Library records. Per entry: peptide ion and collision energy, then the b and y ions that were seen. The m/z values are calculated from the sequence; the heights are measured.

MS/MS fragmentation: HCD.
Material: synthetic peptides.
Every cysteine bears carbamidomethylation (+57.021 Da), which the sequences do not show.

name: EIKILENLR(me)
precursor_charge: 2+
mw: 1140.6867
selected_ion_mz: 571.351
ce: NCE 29
masses: [189.135,243.134,371.229,416.262,450.287,484.313,506.829,545.304,597.397,658.388,771.472,899.567]
heights: [0.05,0.12,0.05,0.11,0.66,0.15,0.16,0.30,0.02,1.00,0.76,0.26]
ann: ["y(1)","b(2)","b(3)","y(3)","y(7) 2+","b(4)","y(8) 2+","y(4)","b(5)","y(5)","y(6)","y(7)"]

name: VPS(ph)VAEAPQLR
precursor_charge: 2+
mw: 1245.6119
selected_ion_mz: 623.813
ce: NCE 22
masses: [175.119,197.128,364.127,392.719,463.195,513.314,534.232,574.279,584.352,663.275,713.394,734.312,784.431,883.500,1050.498,1072.507]
heights: [0.07,0.06,0.06,0.04,0.04,0.27,0.08,1.00,0.28,0.14,0.23,0.15,0.28,0.07,0.13,0.03]
ann: ["y(1)","b(2)","b(3)","y(7) 2+","b(4)","y(4)","b(5)","y(10) 2+","y(5)","b(6)","y(6)","b(7)","y(7)","y(8)","y(9)","b(10)"]

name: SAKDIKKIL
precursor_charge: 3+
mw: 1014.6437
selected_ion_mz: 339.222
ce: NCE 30
masses: [132.102,159.076,245.186,251.192,287.171,307.734,373.281,386.240,402.198,429.295,442.782,464.813,501.376,515.282,614.460,729.487]
heights: [0.31,0.14,0.08,0.03,0.11,0.54,0.28,0.06,1.00,0.14,0.05,0.11,0.71,0.08,0.02,0.06]
ann: ["y(1)","b(2)","y(2)","y(4) 2+","b(3)","y(5) 2+","y(3)","b(7) 2+","b(4)","y(7) 2+","b(8) 2+","y(8) 2+","y(4)","b(5)","y(5)","y(6)"]

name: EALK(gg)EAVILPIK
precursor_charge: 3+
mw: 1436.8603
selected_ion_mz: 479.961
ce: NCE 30
masses: [147.113,179.128,201.087,235.670,260.197,292.213,314.171,357.250,470.334,556.309,562.856,583.418,619.398,682.486,685.352,753.523,756.389,855.457,882.566,968.541]
heights: [0.14,0.01,0.08,0.01,0.05,0.02,0.01,1.00,0.43,0.09,0.03,0.62,0.03,0.28,0.02,0.13,0.07,0.06,0.05,0.01]
ann: ["y(1)","y(3) 2+","b(2)","y(4) 2+","y(2)","y(5) 2+","b(3)","y(3)","y(4)","b(4)","y(9) 2+","y(5)","y(10) 2+","y(6)","b(5)","y(7)","b(6)","b(7)","y(8)","b(8)"]

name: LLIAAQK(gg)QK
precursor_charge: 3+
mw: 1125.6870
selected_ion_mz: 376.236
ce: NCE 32
masses: [147.113,227.175,275.171,340.259,358.706,411.297,517.309,645.368,716.405,787.442,900.526]
heights: [0.12,0.80,0.17,0.13,0.03,0.07,0.60,0.21,0.67,1.00,0.04]
ann: ["y(1)","b(2)","y(2)","b(3)","y(5) 2+","b(4)","y(3)","y(4)","y(5)","y(6)","y(7)"]